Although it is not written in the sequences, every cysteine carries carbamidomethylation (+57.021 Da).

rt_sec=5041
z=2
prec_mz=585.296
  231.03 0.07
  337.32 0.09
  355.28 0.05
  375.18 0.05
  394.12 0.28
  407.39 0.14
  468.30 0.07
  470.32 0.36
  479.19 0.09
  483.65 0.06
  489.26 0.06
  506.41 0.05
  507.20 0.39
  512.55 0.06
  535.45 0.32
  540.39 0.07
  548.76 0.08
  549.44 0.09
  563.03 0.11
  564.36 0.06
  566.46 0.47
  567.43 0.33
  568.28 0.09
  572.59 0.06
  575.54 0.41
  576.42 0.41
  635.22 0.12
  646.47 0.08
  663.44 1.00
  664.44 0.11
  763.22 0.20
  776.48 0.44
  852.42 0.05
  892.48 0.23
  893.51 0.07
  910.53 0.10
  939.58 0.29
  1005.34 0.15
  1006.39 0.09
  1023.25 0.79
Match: DDYIQQFIK, 0.99
Explained intensity: 71% | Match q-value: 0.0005 | Source protein: DNA damage tolerance protein RHC31 (AOS1, Q06624) | Residues: 289-297 | Neutral mass: 1168.577 Da
Ion assignments: 663.44: y5 | 1023.25: b8 | 776.48: y6 | 576.42: prec-H2O++ | 507.20: b4 | 470.32: y7++ | 535.45: y4 | 939.58: y7 | 394.12: b3 | 892.48: b7-H2O | 763.22: b6 | 1005.34: b8-H2O | 407.39: y3 | 635.22: b5 | 664.44: y5 iso1 | 910.53: b7 | 1006.39: b8-H2O iso1 | 479.19: a4 | 646.47: y5-NH3 | 231.03: b2 | 489.26: b4-H2O

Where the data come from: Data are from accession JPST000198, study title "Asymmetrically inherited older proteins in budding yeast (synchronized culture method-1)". The material is from Saccharomyces cerevisiae. Recorded for this sample: material: daughter cells; treatment: alpha-factor synchronization; time: one cell cycle after G1 release; fraction: fraction 1. Proteins were proteolysed with trypsin. Acquisition instrument: LTQ Orbitrap. The fragment scans are low resolution (about ±0.5 m/z).